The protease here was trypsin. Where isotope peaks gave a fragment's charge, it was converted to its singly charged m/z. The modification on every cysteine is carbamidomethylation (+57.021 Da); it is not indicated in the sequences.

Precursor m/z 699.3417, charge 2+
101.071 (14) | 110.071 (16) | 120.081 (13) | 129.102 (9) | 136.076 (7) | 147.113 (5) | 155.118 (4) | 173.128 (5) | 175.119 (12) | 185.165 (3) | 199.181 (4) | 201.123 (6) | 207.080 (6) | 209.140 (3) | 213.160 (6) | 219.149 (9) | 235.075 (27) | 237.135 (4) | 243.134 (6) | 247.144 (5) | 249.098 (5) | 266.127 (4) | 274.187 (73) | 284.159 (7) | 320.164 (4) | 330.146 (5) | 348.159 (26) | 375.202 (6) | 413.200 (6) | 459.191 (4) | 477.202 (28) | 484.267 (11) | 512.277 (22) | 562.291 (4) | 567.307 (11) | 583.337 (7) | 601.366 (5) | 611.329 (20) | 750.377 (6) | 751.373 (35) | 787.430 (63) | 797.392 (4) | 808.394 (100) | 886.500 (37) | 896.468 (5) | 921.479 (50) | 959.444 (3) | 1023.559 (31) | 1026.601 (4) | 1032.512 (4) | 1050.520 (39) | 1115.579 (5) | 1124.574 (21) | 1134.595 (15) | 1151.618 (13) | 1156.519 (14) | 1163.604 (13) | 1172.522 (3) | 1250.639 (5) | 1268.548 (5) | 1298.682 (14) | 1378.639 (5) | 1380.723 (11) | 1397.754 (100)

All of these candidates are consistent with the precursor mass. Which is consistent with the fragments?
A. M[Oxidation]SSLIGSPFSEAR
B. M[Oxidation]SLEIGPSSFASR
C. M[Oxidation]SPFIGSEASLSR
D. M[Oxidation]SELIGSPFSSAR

The answer is B, M[Oxidation]SLEIGPSSFASR.

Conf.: 99%
Peak annotations:
  120.08 immonium F
  175.12 y1
  207.08 a2
  235.08 b2
  284.16 b3-CH4SO
  320.16 a3
  330.15 b3-H2O
  348.16 b3
  413.20 b4-CH4SO
  459.19 b4-H2O
  477.20 b4
  751.37 y7
  808.39 y8
  921.48 y9
  1032.51 y10-H2O
  1050.52 y10
  1163.60 y11
  1250.64 y12